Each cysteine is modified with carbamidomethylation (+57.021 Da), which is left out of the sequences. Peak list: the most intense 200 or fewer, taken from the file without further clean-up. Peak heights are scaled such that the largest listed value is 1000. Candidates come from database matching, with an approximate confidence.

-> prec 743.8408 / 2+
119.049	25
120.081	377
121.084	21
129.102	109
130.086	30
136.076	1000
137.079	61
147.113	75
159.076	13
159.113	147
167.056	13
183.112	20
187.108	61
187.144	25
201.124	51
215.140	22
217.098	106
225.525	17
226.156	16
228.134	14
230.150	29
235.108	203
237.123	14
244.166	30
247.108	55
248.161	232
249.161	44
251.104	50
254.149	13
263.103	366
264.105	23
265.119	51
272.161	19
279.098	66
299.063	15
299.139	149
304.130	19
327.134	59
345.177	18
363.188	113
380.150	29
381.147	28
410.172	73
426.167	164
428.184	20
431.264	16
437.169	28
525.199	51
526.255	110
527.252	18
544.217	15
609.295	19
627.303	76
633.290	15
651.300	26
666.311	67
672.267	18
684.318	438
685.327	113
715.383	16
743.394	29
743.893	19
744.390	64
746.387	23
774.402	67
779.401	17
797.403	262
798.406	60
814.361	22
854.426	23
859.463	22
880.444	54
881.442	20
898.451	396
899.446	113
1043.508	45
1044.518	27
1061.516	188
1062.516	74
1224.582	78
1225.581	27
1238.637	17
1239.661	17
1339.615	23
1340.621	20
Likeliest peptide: FDYYTIGTYDTK
Probability correct: 99%
Mods: none
Molecular formula: C70H95N13O23
Backbone bonds with an ion: 11 of 11
Observed mass: 1485.667 Da
Stretches of unproven order: none
Assignments: {"120.081": "immonium F", "121.084": "immonium F M+1", "129.102": "y1-18", "130.086": "y1-17", "136.076": "immonium Y", "137.079": "immonium Y M+1", "147.113": "y1", "159.076": "internal-GT", "187.144": "internal-TI-28", "215.140": "internal-TI", "230.150": "y2-18", "235.108": "a2", "237.123": "internal-YT-28", "247.108": "internal-YT-18", "248.161": "y2", "249.161": "y2 M+1", "251.104": "internal-DY-28", "254.149": "internal-TIG-18", "263.103": "b2", "264.105": "b2 M+1", "265.119": "internal-YT", "272.161": "internal-TIG", "279.098": "internal-DY", "299.139": "internal-YY-28", "327.134": "internal-YY", "345.177": "y3-18", "363.188": "y3", "410.172": "internal-YYT-18", "426.167": "b3", "428.184": "internal-YYT", "437.169": "internal-GTYD", "526.255": "y4", "609.295": "y5-18", "627.303": "y5", "666.311": "y6-18", "672.267": "b5-18", "684.318": "y6", "685.327": "y6 M+1", "779.401": "y7-18", "797.403": "y7", "798.406": "y7 M+1", "880.444": "y8-18", "881.442": "y8-18 M+1", "898.451": "y8", "1043.508": "y9-18", "1044.518": "y9-18 M+1", "1061.516": "y9", "1062.516": "y9 M+1", "1224.582": "y10", "1225.581": "y10 M+1", "1339.615": "y11", "1340.621": "y11 M+1"}

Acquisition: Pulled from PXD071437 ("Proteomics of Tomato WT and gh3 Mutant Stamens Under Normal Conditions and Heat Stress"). Sample origin: Solanum lycopersicum. Recorded for this sample: strain: Micro-Tom; material: stamens from 10 mm floral buds. Peptides were generated by digestion with trypsin. The instrument used was Q Exactive.